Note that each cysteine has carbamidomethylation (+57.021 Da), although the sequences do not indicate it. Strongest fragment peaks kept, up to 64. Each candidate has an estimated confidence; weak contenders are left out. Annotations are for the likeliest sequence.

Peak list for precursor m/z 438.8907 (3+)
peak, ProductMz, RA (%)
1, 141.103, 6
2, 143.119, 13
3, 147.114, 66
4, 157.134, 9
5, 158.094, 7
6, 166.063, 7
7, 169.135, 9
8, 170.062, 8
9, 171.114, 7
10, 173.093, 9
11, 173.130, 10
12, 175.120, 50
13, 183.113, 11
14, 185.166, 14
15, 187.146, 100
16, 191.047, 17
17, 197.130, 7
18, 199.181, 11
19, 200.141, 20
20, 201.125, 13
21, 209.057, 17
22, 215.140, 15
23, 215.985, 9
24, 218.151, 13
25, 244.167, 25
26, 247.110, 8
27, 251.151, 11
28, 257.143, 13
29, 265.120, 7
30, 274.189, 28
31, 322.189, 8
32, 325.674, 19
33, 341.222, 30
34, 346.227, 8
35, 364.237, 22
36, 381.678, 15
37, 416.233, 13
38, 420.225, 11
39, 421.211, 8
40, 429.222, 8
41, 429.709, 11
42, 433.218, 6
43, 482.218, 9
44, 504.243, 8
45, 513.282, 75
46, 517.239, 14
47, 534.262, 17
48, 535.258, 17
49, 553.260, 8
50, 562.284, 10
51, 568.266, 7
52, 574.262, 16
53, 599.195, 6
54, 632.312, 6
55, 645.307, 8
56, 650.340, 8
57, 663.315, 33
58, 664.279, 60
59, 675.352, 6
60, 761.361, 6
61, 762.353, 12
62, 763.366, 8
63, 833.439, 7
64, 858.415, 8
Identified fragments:
  147.114 y_1
  200.141 y_2-H2O
  201.125 y_2-NH3
  218.151 y_2
  433.218 p-NH3^3
  482.218 b_4
  553.260 b_5
  562.284 y_6
  833.439 y_9
Suggested sequence: ACIHAVTGTDAAK (confidence 0.55)
Measured neutral mass: 1313.650 Da

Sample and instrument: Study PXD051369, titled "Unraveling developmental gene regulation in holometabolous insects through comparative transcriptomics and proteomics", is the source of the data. Species: Bombyx mori. Recorded for this sample: material: whole animal; time: egg, freshly laid (white); stage: egg. Protease used: trypsin. Fragmentation: HCD; instrument: Orbitrap Exploris 480.